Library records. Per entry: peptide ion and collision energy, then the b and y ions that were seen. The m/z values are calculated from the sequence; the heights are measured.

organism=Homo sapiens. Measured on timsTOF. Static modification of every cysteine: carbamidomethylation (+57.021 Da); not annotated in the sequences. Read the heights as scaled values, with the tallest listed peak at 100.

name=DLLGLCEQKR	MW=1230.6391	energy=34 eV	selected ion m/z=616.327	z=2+
m/z|height|annotation
229.118|11|b2
303.214|16|y2
342.202|21|b3
399.224|29|b4
431.272|12|y3
512.308|15|b5
560.315|21|y4
672.339|15|b6
720.346|56|y5
833.430|12|y6
890.451|100|y7
1003.535|20|y8
1057.535|8|b9
1116.619|11|y9

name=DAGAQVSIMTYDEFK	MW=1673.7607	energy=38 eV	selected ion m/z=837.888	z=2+
m/z|height|annotation
244.093|77|b3
315.130|97|b4
423.224|50|y3
443.188|59|b5
538.251|66|y4
542.257|50|b6
629.289|28|b7
701.314|60|y5
802.362|100|y6
873.413|32|b9
933.402|68|y7
974.461|43|b10
1046.486|90|y8
1133.518|71|y9
1232.587|71|y10
1360.645|85|y11

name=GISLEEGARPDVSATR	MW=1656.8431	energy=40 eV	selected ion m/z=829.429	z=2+
m/z|height|annotation
500.271|60|b5
629.314|18|b6
648.331|100|y6
686.336|43|b7
757.373|68|b8
913.474|42|b9

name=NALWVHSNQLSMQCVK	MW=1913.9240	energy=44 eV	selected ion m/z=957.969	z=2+
m/z|height|annotation
299.171|81|b3
406.212|90|y3
485.251|81|b4
534.270|78|y4
584.319|37|b5
721.378|65|b6
752.343|78|y6
808.410|100|b7
922.453|78|b8
1107.529|54|y9
1163.596|67|b10
1194.561|72|y10
1331.620|49|y11
1430.688|51|y12
1509.727|40|b13
1616.767|55|y13

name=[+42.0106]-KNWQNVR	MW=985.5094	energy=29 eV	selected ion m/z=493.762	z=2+
m/z|height|annotation
274.187|9|y2
285.156|14|b2
388.230|17|y3
471.235|25|b3
516.289|28|y4
599.294|18|b4
702.368|100|y5
812.405|10|b6
816.411|75|y6

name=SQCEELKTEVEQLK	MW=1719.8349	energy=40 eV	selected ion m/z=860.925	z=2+
m/z|height|annotation
216.098|45|b2
376.129|100|b3
388.255|73|y3
517.298|61|y4
616.366|32|y5
634.214|50|b5
745.409|50|y6
747.298|41|b6
846.457|100|y7
875.393|45|b7
974.552|61|y8
1087.636|75|y9
1204.551|29|b10
1333.594|59|b11
1505.752|50|y12

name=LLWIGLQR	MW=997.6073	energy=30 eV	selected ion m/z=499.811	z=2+
m/z|height|annotation
413.255|8|b3
416.262|31|y3
473.283|13|y4
583.360|16|b5
586.367|60|y5
772.446|100|y6
885.531|26|y7